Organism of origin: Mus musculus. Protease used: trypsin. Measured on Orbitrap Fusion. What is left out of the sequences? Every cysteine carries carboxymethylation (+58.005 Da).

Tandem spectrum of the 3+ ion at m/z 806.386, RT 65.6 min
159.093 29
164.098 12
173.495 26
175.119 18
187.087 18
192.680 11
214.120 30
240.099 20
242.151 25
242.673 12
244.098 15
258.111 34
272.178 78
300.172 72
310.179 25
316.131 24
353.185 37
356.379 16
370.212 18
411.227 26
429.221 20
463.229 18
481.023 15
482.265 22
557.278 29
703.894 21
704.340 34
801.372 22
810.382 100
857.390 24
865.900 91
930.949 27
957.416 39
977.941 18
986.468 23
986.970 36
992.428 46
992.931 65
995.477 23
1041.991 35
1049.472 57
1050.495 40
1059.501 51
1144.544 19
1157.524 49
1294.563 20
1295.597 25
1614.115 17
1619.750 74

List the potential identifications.
IWEQIQPDLHTNAECVATYK
Estimated confidence: 99%
Other contenders: none close

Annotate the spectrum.
- imm W, 159.093
- internal EQ-H2O, 240.099
- internal QI, 242.151
- internal EQ, 258.111
- a2, 272.178
- b2, 300.172
- y2, 310.179
- internal WE, 316.131
- internal QIQ, 370.212
- y3, 411.227
- b3, 429.221
- y4, 482.265
- b4, 557.278
- y12++, 704.340
- y14-H2O++, 801.372
- y14++, 810.382
- y15-NH3++, 865.900
- y16++, 930.949
- y17-NH3++, 986.468
- y17-NH3++ isotope, 986.970
- b17-NH3++, 995.477
- y18-H2O++, 1050.495
- y18++, 1059.501
- y10, 1157.524
- y14, 1619.750

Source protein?
Aminoacyl tRNA synthase complex-interacting multifunctional protein 1 (Aimp1, P31230), residues 268 to 287.